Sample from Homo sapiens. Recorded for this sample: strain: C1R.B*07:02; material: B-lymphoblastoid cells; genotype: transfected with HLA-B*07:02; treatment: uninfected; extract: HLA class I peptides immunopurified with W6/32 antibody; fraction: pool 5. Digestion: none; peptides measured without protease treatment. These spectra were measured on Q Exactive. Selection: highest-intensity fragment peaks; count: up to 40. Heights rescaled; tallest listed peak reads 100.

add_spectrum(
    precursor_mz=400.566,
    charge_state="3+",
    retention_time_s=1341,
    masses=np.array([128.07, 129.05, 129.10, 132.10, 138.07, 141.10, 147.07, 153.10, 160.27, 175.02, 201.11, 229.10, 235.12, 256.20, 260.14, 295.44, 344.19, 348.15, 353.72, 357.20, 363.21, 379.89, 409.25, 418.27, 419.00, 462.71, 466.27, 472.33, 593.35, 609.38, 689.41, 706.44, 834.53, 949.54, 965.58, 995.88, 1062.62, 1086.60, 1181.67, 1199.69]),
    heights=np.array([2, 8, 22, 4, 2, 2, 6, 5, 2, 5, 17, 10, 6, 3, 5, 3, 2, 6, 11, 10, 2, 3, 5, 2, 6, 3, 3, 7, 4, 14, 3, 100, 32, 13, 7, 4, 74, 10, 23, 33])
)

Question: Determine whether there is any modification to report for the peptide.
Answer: Negative.

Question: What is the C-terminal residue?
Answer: It is leucine or isoleucine (L/I).

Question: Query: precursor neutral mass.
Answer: The calculation (m/z − 1.00728) × 3 returns 1198.676 Da.

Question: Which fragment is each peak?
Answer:
132.10	y1 +L
472.33	y4 +RLA
609.38	y5 +H
706.44	y6 +P
353.72	y6^2
834.53	y7 +K
1062.62	y9 +PM
235.12	b2 +HP
689.41	y6-NH3
409.25	y7-NH3^2
348.15	b3-H2O
1199.69	precursor
201.11	internal PM-CO
229.10	internal PM
260.14	internal MK
357.20	internal PMK

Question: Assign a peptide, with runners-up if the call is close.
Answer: HPMKPHRLAL, confident, 99%

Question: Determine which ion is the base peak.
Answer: m/z 706.44 is due to y6, that is, the last 6 residues (PHRLAL), charge 1+.

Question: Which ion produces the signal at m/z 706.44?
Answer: The signal at m/z 706.44 corresponds to y6, namely the last 6 residues (PHRLAL), charge 1+.

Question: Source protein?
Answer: Histone deacetylase 3 (HDAC3, O15379), residues 22 to 31.

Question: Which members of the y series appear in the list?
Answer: y1, y4, y5, y6, y7 and y9.